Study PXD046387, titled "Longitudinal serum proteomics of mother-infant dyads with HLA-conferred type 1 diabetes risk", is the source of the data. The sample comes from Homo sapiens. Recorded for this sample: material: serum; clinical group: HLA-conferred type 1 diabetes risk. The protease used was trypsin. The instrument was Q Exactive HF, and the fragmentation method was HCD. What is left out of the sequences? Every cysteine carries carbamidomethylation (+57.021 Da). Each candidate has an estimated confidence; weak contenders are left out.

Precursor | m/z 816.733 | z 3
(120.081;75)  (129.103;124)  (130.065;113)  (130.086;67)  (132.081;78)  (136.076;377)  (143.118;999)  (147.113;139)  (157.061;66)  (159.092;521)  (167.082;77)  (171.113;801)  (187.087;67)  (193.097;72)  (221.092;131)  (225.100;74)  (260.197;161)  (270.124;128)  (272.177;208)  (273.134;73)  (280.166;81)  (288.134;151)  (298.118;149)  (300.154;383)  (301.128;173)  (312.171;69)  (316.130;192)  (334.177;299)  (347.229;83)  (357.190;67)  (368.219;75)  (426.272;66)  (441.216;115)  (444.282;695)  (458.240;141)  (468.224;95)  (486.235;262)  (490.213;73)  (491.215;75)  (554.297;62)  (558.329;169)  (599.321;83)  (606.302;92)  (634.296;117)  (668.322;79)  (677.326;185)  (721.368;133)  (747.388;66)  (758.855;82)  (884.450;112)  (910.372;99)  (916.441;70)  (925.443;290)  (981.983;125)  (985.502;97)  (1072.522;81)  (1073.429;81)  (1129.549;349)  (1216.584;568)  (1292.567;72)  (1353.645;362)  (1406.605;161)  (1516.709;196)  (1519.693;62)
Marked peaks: 129.103: y1-H2O; 130.086: y1-NH3; 136.076: Imm-Y; 143.118: a2; 147.113: y1; 159.092: Imm-W; 171.113: b2; 193.097: internal-GY-CO; 221.092: internal-GY; 225.100: internal-HS; 260.197: y2; 273.134: internal-YH-CO; 288.134: internal-EW-CO; 298.118: internal-EW-H2O; 300.154: b3; 301.128: internal-YH; 316.130: internal-EW; 334.177: internal-IGY; 347.229: y3; 357.190: internal-WIG; 426.272: y4-H2O; 444.282: y4; 458.240: a4; 468.224: b4-H2O; 486.235: b4; 558.329: y5; 599.321: b5; 668.322: y12-H2O^2; 677.326: y12^2; 758.855: y13^2; 884.450: y7; 916.441: y16-H2O^2; 925.443: y16^2; 981.983: y17^2; 985.502: y8; 1072.522: y9; 1129.549: y10; 1216.584: y11; 1353.645: y12; 1516.709: y13
Proposed sequence: GLEWIGYIYHSGSTYYNPSLK
Probability: 99%
Competing matches: none found
Modified residues: none
Molecular formula: C116H162N26O33
Monoisotopic mass: 2447.1798 Da
Bond coverage: 16 of 20
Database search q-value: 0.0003
Protein: Immunoglobulin heavy variable 4-30-2 (IGHV4-30-2, A0A087WSY4)
Species: Homo sapiens
Residues the ladder does not order: G1-L2, G6-I8